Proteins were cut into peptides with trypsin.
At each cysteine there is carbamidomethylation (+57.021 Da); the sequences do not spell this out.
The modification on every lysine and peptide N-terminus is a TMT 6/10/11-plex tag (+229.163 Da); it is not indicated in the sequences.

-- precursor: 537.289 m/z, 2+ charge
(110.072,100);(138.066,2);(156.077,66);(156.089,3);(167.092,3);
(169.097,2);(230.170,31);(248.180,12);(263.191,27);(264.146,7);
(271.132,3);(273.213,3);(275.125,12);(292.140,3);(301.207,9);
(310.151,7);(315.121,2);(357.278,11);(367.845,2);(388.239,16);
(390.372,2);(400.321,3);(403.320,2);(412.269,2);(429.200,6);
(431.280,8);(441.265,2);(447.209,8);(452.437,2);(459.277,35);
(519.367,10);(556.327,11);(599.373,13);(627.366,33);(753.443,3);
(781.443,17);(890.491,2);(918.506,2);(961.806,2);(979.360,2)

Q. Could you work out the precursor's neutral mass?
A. 1072.563 Da. Working: subtract the proton mass 1.00728 from the m/z, then multiply by 2.

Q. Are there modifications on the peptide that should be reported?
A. No modification to report.

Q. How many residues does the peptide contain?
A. It has 9 residues.

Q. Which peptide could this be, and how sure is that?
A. ASAPAPGHH [very high]

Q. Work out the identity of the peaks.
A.
ion	m/z
immonium H	110.072
y(1)	156.077
b(3)	459.277
b(5)	627.366
tag ion	230.170
b(7)	781.443
b(2)	388.239
a(5)	599.373
y(2)-H2O	275.125
b(4)	556.327
b(1)	301.207
y(4)	447.209
a(3)	431.280
y(4)-H2O	429.200
a(1)	273.213
int(PGH)	292.140
a(7)	753.443
b(8)	918.506
y(1)-H2O	138.066
b(3)-H2O	441.265
int(AP)	169.097

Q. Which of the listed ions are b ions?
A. b1, b2, b3, b4, b5, b7 and b8.

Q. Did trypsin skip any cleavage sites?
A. None present.